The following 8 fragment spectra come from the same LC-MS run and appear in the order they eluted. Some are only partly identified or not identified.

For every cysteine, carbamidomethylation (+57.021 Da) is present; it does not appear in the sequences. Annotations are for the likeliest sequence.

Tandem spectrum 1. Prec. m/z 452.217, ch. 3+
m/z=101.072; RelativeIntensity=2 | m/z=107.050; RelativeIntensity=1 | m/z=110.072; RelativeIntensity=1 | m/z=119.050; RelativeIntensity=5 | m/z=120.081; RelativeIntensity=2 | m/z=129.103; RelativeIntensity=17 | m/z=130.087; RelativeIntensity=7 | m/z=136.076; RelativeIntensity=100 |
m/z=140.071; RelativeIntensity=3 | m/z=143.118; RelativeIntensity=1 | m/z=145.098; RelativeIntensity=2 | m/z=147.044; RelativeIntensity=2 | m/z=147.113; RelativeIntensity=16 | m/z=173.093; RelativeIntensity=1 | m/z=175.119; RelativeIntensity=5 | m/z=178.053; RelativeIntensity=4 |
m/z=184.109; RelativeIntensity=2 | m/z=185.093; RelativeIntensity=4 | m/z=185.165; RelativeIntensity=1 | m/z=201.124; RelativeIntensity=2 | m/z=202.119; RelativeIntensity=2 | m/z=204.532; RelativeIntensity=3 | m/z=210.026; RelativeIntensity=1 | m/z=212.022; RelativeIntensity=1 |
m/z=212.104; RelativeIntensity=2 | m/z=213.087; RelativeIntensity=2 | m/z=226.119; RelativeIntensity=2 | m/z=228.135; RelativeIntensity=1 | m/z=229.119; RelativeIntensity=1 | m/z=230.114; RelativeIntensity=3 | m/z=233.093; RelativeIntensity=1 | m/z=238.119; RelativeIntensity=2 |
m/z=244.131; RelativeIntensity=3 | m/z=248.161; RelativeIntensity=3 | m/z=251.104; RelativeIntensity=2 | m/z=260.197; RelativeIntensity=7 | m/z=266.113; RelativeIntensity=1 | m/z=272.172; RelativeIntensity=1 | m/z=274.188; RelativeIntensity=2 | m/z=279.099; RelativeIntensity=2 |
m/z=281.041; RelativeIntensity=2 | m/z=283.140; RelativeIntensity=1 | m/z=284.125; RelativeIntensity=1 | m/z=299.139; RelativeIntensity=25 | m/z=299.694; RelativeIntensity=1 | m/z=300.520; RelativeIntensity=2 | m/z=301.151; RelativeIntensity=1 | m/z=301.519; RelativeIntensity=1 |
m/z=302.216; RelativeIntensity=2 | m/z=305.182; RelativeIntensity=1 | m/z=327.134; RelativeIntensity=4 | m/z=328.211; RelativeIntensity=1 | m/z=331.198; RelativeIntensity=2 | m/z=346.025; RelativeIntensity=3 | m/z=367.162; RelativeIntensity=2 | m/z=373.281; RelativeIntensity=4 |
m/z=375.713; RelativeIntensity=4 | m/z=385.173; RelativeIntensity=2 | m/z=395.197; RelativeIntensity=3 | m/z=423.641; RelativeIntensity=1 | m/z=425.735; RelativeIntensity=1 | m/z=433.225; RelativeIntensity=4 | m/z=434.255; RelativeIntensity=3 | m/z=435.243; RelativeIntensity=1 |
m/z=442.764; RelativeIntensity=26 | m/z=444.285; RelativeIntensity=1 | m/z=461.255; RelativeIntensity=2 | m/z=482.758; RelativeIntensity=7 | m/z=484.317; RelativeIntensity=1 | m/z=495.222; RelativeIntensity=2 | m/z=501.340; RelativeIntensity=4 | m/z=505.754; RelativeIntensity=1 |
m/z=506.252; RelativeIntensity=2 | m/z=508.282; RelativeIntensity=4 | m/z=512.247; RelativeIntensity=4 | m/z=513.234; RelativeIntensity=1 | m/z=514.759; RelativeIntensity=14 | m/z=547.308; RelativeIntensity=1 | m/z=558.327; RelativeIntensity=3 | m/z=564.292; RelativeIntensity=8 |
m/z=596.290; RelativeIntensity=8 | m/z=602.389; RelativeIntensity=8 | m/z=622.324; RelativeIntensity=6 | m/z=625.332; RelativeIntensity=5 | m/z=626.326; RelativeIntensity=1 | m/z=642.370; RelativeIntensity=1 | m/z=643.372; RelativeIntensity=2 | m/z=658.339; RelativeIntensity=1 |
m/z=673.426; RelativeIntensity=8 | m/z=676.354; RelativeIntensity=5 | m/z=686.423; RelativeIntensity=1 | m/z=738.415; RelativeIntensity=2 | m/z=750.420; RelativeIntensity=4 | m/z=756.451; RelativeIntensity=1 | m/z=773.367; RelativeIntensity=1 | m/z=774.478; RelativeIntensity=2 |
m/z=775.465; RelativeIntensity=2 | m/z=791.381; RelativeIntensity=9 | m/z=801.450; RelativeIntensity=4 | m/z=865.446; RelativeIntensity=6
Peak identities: 129.103 = y(1)-H2O | 130.087 = y(1)-NH3 | 136.076 = imm Y | 147.113 = y(1) | 228.135 = internal-NI | 244.131 = internal-DK | 248.161 = y(2) | 251.104 = internal-YD-CO | 279.099 = internal-YD | 299.139 = a(2) | 327.134 = b(2) | 331.198 = y(3)-CH4SO | 367.162 = b(5)^2 | 375.713 = y(6)^2 | 395.197 = y(3) | 433.225 = y(7)^2 | 444.285 = y(4)-CH4SO | 482.758 = y(8)-CH4SO^2 | 505.754 = y(8)-H2O^2 | 508.282 = y(4) | 514.759 = y(8)^2 | 558.327 = y(5)-CH4SO | 564.292 = y(9)-CH4SO^2 | 596.290 = y(9)^2 | 622.324 = y(5) | 686.423 = y(6)-CH4SO | 750.420 = y(6) | 801.450 = y(7)-CH4SO | 865.446 = y(7)
Call: YYYDKNIM[Oxidation]TK - confident
Chemical formula: C62H91N13O19S
Cleavages seen: 9 of 9
Probably co-isolated: QTATQLLK [z=2] - 230.114 = b(2) | 260.197 = y(2) | 301.151 = b(3) | 373.281 = y(3) | 501.340 = y(4) | 602.389 = y(5) | 673.426 = y(6) | 774.478 = y(7)

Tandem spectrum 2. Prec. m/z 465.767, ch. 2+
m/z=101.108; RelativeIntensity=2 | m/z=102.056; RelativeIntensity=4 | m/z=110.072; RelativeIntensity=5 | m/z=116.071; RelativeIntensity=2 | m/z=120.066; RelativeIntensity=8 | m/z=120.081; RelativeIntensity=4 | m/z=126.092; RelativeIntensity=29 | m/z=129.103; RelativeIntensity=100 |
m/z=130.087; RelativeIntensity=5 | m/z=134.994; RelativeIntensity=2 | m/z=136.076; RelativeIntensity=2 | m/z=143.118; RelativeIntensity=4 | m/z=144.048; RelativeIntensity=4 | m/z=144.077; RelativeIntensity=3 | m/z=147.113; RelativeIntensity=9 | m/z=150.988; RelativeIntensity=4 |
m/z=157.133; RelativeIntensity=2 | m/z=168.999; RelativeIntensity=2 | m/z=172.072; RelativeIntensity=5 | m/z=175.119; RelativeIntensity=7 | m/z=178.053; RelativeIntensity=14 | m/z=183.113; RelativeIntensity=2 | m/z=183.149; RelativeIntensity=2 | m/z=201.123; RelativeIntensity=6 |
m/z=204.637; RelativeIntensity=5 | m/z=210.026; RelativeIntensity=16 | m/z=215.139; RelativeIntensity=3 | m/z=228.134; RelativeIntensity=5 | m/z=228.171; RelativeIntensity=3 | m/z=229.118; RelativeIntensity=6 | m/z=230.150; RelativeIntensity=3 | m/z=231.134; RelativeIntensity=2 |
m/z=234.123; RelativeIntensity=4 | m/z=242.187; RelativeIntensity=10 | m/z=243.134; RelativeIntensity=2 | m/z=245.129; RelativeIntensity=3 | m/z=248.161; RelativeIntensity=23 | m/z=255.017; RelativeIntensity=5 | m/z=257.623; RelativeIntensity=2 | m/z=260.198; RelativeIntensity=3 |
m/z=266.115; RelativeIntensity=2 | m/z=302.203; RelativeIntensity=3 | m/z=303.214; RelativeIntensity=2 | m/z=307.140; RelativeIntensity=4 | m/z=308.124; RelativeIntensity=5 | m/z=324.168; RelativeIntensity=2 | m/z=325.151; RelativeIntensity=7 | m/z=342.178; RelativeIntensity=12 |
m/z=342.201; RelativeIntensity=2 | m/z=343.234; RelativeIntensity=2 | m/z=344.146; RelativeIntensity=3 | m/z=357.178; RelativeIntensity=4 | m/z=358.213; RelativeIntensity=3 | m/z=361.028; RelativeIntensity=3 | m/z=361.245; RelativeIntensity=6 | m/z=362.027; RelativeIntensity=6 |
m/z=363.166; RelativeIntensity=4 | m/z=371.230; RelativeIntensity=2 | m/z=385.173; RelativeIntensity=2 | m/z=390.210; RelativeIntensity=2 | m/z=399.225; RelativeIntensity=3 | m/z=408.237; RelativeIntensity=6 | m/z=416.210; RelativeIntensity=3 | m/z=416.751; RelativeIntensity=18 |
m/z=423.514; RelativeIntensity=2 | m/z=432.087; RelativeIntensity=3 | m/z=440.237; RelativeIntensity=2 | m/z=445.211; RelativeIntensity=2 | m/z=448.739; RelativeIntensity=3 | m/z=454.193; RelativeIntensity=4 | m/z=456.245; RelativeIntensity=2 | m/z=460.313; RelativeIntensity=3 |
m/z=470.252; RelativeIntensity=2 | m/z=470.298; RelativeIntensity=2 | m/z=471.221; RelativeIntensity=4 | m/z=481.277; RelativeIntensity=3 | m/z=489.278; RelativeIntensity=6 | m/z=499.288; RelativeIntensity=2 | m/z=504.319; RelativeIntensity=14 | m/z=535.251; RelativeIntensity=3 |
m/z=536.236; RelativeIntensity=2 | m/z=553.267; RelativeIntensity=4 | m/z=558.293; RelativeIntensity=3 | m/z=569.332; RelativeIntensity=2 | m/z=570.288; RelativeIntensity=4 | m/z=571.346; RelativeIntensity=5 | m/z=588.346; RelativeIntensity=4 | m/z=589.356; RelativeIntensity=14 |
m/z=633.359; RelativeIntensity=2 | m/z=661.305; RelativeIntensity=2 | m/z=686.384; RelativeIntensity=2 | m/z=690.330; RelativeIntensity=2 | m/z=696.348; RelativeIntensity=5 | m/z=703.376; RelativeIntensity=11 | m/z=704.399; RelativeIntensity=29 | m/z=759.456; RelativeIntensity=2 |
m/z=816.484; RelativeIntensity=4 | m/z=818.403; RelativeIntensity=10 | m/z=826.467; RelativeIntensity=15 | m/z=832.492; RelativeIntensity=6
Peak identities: 101.108 = imm K | 102.056 = imm E | 129.103 = y(1)-H2O | 130.087 = y(1)-NH3 | 147.113 = y(1) | 242.187 = y(2)-H2O | 260.198 = y(2) | 343.234 = y(3)-H2O | 357.178 = b(3) | 361.245 = y(3) | 454.193 = b(4)-NH3 | 460.313 = y(4) | 471.221 = b(4) | 553.267 = b(5)-NH3 | 570.288 = b(5) | 816.484 = y(7)
Call: NEINVTLK - fairly confident
Chemical formula: C40H71N11O14
Cleavages seen: 6 of 7
Protein's organism: Homo sapiens
Probably co-isolated: IDDVVNTR [z=2] - 175.119 = y(1) | 229.118 = b(2) | 344.146 = b(3) | 390.210 = y(3) | 489.278 = y(4) | 588.346 = y(5) | 703.376 = y(6) | 818.403 = y(7)

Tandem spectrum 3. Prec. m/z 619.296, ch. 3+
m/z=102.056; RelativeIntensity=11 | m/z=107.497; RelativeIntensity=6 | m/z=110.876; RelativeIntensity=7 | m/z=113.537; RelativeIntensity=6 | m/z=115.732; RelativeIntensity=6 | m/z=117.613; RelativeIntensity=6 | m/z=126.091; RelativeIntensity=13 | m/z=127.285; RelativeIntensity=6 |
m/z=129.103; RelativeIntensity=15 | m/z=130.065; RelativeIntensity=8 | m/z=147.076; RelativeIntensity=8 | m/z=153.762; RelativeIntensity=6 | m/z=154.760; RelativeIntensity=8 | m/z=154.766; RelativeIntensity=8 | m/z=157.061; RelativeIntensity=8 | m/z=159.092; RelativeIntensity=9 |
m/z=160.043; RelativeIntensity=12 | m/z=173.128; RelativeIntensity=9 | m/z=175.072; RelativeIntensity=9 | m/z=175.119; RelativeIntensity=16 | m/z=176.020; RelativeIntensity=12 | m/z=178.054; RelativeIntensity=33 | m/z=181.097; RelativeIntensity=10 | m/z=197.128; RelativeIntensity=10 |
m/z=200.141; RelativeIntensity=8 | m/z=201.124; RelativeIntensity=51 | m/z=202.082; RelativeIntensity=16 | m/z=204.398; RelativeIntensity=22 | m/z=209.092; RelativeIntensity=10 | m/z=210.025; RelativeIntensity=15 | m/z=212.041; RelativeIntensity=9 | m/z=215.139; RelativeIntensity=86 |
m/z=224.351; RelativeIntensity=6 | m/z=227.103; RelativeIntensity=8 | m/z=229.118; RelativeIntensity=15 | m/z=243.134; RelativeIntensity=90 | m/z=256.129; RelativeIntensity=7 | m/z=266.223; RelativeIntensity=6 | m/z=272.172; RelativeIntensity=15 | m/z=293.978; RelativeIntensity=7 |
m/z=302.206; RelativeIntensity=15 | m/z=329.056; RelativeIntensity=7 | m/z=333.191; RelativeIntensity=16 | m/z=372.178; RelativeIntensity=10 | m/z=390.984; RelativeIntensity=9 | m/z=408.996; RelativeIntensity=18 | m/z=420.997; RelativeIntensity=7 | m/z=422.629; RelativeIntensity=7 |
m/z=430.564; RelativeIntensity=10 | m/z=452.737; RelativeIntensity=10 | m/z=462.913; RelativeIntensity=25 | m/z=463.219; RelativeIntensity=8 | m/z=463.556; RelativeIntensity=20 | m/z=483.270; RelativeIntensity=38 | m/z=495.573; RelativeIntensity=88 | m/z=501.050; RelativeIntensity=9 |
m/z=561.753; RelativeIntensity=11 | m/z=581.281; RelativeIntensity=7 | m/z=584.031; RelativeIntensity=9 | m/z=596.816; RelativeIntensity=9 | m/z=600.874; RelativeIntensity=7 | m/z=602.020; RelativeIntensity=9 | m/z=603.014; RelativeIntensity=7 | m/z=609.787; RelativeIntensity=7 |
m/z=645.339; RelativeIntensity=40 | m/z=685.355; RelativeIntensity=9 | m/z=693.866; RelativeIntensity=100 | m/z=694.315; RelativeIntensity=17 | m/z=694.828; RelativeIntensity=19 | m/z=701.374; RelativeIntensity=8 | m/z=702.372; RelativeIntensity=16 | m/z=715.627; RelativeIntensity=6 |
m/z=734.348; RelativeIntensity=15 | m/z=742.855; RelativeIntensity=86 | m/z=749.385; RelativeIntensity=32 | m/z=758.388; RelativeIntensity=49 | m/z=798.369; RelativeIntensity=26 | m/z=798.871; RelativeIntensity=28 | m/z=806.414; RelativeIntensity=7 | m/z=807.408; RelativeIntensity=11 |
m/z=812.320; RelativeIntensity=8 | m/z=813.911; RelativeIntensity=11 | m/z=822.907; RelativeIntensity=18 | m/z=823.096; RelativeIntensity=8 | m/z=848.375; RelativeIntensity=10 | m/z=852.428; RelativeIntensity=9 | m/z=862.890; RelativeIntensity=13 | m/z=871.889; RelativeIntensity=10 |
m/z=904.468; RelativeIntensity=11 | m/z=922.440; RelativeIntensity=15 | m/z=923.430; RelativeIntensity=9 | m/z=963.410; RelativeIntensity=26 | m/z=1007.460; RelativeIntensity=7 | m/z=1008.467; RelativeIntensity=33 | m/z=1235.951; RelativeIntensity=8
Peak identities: -
Call: unknown

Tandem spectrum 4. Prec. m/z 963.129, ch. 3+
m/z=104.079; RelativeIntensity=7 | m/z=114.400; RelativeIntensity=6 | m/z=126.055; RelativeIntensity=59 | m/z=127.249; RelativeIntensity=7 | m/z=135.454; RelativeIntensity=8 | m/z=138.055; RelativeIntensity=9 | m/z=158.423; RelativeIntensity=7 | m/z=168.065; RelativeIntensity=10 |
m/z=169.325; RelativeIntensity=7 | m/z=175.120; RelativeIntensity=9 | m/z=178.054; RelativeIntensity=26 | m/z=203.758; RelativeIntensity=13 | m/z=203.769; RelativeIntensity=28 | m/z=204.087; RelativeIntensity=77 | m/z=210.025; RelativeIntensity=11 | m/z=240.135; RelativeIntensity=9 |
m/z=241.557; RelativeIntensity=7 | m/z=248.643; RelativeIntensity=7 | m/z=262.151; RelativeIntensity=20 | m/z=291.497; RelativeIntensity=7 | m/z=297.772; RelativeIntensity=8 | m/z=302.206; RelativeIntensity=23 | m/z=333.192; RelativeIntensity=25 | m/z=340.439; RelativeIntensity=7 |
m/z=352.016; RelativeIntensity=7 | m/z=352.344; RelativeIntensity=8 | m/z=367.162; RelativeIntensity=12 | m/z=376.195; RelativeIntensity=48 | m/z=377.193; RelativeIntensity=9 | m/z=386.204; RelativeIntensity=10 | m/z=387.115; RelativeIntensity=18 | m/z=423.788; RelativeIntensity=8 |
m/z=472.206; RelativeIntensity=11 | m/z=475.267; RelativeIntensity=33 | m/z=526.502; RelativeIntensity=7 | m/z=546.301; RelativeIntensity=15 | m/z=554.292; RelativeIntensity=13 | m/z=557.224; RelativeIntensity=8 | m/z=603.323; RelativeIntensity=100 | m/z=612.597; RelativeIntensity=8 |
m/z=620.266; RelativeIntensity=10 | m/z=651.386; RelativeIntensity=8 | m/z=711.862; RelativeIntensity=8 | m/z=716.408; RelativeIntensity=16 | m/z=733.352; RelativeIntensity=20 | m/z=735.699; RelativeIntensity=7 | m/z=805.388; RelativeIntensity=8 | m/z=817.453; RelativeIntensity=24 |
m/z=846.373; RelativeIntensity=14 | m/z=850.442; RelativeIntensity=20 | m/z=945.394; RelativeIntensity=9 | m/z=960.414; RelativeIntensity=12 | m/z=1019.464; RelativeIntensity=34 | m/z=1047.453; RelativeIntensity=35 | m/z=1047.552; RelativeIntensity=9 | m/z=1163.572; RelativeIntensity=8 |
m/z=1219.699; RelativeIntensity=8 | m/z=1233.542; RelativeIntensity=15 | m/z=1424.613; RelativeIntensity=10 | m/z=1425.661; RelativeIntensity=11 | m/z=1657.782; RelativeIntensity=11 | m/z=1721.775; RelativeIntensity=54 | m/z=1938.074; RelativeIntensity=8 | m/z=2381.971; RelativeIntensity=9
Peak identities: 175.120 = y(1) | 240.135 = b(3)-H2O | 386.204 = b(4) | 554.292 = b(6) | 846.373 = y(10) | 850.442 = b(9) | 960.414 = y(11) | 1019.464 = y(23)^2 | 1047.453 = y(12) | 1233.542 = y(14)
Call: GSLQPAPAQPPGDPAAQASVSNGEDAGGGAGR - fairly confident
Chemical formula: C118H187N39O46
Cleavages seen: 8 of 31
Protein's organism: Homo sapiens

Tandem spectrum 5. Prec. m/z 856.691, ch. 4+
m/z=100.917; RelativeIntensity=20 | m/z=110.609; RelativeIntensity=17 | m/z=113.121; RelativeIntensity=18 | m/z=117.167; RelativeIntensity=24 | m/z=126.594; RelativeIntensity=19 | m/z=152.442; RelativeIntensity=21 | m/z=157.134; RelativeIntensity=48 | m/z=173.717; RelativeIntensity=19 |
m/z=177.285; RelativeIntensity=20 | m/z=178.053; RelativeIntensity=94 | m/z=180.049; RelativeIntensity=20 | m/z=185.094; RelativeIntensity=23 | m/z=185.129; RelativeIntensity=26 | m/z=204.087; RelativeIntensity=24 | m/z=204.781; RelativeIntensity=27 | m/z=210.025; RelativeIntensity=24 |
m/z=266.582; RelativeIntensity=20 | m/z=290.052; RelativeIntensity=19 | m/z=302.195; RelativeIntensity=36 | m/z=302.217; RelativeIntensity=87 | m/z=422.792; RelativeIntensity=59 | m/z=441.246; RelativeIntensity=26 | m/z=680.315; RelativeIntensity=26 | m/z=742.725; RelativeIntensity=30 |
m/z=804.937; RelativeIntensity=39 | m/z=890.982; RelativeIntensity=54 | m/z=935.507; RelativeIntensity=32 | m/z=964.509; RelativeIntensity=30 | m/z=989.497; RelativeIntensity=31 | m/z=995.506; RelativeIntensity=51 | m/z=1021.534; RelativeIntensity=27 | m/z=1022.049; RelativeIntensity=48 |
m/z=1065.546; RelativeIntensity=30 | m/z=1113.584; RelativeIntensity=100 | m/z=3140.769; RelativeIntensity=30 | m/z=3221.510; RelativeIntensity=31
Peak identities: 157.134 = a(2) | 185.129 = b(2) | 441.246 = b(5) | 742.725 = y(21)^3 | 804.937 = y(15)^2 | 890.982 = y(17)^2 | 935.507 = b(10)-H2O | 964.509 = y(18)^2 | 1021.534 = y(19)^2 | 1113.584 = y(21)^2
Call: AIGQAPSNLTMNPSNFATPQTHKLDSVVVNSGK - tentative

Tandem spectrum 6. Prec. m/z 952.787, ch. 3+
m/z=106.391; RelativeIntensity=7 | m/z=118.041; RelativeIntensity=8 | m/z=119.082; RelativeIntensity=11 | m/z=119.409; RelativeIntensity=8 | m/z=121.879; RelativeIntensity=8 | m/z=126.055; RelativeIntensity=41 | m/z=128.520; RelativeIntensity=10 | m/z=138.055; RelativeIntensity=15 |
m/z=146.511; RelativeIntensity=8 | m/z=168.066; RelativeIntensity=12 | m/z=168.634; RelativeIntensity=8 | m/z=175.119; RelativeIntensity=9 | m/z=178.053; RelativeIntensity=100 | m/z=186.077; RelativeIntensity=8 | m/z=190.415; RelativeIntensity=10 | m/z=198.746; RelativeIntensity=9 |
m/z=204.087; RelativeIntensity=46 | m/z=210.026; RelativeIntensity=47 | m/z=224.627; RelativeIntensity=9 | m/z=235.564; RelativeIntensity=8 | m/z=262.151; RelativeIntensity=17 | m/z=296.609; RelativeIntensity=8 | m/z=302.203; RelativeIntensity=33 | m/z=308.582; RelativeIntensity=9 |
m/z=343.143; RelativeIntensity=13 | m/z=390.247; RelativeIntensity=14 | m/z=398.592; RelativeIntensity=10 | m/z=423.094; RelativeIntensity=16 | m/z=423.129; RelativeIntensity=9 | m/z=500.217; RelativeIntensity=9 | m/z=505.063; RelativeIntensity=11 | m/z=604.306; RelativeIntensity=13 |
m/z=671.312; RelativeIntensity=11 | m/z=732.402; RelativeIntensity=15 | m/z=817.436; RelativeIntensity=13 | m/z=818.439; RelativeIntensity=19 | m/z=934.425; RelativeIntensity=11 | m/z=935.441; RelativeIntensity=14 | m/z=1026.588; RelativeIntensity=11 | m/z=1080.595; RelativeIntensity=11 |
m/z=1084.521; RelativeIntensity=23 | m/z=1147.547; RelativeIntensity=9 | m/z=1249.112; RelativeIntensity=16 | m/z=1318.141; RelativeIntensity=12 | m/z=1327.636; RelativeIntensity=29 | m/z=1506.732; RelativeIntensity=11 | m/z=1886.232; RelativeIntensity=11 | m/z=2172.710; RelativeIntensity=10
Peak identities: -
Call: unidentified

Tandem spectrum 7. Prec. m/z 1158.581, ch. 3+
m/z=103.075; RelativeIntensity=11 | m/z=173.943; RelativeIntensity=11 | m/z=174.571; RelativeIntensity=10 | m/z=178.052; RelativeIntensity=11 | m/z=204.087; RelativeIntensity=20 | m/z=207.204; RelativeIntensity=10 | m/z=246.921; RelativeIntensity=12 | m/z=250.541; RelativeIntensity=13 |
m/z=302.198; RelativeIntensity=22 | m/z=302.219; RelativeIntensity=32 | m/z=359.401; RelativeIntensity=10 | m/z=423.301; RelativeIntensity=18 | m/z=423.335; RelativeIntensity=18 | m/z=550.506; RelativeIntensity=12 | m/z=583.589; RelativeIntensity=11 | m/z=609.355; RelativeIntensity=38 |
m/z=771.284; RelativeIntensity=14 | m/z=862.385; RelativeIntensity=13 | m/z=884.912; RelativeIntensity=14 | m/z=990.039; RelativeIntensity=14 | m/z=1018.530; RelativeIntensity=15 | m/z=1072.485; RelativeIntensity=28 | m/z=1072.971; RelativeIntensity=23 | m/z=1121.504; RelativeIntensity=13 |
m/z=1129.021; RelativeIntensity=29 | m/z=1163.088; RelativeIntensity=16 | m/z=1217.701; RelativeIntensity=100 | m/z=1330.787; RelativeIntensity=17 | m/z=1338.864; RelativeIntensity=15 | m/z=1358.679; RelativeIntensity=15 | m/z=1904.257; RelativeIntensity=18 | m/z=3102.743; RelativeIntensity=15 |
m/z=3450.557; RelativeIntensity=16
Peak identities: 609.355 = y(12)^2 | 1072.485 = b(19)^2 | 1129.021 = b(20)^2 | 1217.701 = y(12) | 1330.787 = y(13)
Call: GSYNPLQYQVAHCGQTAMHLPPTLAAPGQPLR - tentative

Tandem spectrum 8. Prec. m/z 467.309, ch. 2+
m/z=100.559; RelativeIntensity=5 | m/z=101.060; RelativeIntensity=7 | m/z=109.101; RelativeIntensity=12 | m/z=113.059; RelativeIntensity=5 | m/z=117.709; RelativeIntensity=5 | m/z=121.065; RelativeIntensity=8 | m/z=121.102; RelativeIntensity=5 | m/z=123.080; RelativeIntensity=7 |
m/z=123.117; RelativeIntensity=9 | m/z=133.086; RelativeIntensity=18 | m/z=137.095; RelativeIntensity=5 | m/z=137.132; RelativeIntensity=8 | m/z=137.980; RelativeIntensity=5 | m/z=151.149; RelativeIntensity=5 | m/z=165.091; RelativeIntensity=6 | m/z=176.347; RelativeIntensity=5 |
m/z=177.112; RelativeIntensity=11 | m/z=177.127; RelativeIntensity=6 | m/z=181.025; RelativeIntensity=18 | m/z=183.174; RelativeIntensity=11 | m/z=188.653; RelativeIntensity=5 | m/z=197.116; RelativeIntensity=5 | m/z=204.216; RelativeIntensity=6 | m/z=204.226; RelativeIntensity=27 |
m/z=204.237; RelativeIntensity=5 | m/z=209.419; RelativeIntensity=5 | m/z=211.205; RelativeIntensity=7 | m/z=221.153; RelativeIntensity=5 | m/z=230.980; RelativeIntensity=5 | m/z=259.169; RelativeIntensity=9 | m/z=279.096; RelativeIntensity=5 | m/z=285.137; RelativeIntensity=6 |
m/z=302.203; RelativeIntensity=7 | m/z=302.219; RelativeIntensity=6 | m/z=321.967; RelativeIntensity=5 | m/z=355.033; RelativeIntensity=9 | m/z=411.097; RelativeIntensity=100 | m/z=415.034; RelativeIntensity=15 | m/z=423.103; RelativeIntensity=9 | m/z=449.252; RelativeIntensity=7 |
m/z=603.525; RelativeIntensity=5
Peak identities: -
Call: no confident match

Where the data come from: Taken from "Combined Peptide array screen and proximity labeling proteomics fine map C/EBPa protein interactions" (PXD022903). Taxonomy: Homo sapiens. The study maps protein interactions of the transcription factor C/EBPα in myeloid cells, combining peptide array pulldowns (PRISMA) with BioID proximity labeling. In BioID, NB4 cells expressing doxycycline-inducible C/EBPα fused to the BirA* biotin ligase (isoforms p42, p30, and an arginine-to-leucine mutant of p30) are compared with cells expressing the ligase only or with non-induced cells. Recorded for this sample: strain: NB4; material: cells; extract: neutravidin pulldown of biotinylated proteins; method: BioID, label-free DDA, Q Exactive HF-X. Protease used: trypsin. Fragmentation was carried out by HCD.